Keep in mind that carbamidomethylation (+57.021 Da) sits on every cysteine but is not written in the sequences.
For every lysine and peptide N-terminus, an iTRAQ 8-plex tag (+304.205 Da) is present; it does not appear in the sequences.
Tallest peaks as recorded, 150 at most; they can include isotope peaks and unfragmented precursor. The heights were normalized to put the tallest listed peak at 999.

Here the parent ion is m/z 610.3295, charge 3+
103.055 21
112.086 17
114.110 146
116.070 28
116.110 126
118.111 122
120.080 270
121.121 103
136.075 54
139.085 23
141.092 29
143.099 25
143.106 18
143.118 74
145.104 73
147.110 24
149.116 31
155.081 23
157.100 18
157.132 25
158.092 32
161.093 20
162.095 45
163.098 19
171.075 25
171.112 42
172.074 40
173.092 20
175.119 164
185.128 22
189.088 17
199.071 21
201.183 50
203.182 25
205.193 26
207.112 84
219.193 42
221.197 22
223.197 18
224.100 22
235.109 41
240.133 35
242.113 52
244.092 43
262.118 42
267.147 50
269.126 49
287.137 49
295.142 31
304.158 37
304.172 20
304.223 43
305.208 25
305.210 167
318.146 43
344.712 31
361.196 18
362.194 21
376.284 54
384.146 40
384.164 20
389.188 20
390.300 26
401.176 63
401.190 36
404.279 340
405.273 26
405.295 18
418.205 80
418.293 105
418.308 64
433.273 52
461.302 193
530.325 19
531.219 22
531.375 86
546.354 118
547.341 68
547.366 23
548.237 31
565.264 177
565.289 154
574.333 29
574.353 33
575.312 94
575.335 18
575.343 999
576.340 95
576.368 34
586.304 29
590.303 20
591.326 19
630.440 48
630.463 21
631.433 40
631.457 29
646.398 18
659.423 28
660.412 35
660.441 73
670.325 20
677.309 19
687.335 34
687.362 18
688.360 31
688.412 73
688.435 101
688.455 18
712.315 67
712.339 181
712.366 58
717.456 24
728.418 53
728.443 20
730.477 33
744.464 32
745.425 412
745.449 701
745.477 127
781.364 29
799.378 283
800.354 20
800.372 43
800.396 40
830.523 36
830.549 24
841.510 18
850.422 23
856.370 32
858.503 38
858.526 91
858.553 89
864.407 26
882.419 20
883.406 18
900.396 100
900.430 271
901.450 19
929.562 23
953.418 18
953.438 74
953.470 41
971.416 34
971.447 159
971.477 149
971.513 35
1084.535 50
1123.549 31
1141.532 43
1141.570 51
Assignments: y1 +R 175.119; y2 +E 304.158; y3 +N 418.205; y4 +F 565.264; y5 +F 712.339; y6 +S 799.378; y7 +T 900.430; y8 +A 971.447; y9 +L 1084.535; y10 +G 1141.570; b1 +V 404.279; b2 +G 461.302; b3 +N 575.343; b4 +L 688.435; b5 +G 745.449; b6 +L 858.526; b7 +A 929.562; y1-NH3 158.092; y2-NH3 287.137; y3-NH3 401.176; y4-NH3 548.237; y6-H2O 781.364; y7-H2O 882.419; y7-NH3 883.406; y8-H2O 953.438; y10-H2O 1123.549; b5-NH3 728.418; b6-NH3 841.510; a1 376.284; a3 547.341; a5 717.456; internal LG-CO 143.118; internal AT-H2O 155.081; internal LA-CO 157.132; internal TS-CO 161.093; internal TS-H2O 171.075; internal LG 171.112; internal AT 173.092; internal LA 185.128; internal TS 189.088; internal SF-CO 207.112; internal SF 235.109; internal NE 244.092; internal FN 262.118; internal FF-CO 267.147; internal FF 295.142; imm R-NH3 112.086; whole tag 305.210; reporter ion 114.110; reporter ion 116.110; reporter ion 118.111; reporter ion 121.121
Best candidate: VGNLGLATSFFNER (very high)
Molecular formula: C75[13C]7H129N22[15N]O24
Monoisotopic mass: 1827.9786 Da
Matched intensity: 56%
Bonds covered: 13 of 13
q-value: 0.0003
Measured neutral mass: 1827.967 Da

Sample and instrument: Species sampled: Felis catus. Recorded for this sample: time: 7 days post-infection. enzyme=trypsin. Data were collected on TripleTOF 5600.